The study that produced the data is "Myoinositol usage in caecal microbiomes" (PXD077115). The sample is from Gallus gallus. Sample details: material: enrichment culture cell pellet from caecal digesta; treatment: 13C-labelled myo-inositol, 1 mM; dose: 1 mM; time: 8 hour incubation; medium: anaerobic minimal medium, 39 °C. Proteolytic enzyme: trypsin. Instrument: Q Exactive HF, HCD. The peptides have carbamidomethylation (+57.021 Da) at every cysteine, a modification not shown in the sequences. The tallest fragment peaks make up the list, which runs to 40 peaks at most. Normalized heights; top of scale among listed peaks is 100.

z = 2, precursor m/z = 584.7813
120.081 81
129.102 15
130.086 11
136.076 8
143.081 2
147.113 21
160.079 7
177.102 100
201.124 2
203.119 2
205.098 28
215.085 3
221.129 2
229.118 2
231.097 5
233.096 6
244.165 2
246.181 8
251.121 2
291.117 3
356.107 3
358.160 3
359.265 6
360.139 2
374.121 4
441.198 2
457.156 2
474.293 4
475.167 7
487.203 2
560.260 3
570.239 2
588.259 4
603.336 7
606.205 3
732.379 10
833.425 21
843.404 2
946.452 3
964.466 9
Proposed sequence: GFMTEEDLVK
Match probability: 99%
Elemental formula: C51H81N11O18S
Precursor error: -0.1 ppm
Explained intensity: 88%
Cleavages seen: 8 of 9
From protein: Cystathionine beta-synthase (CBS, A0A8V0Y6C9)
Location: 423-432
Species: Gallus gallus
Measured neutral mass: 1167.548 Da
Order not shown by the fragments: G1-F2
Peak labels: 147.113 -> y1, 246.181 -> y2, 359.265 -> y3, 474.293 -> y4, 603.336 -> y5, 732.379 -> y6, 833.425 -> y7, 964.466 -> y8, 205.098 -> b2, 129.102 -> y1-18, 130.086 -> y1-17, 946.452 -> y8-18, 177.102 -> a2, 201.124 -> int DL-28, 215.085 -> int MT-18, 229.118 -> int DL, 231.097 -> int TE, 233.096 -> int MT, 356.107 -> int EED-18, 358.160 -> int EDL, 360.139 -> int TEE, 374.121 -> int EED, 475.167 -> int TEED, 487.203 -> int EEDL, 120.081 -> Imm-F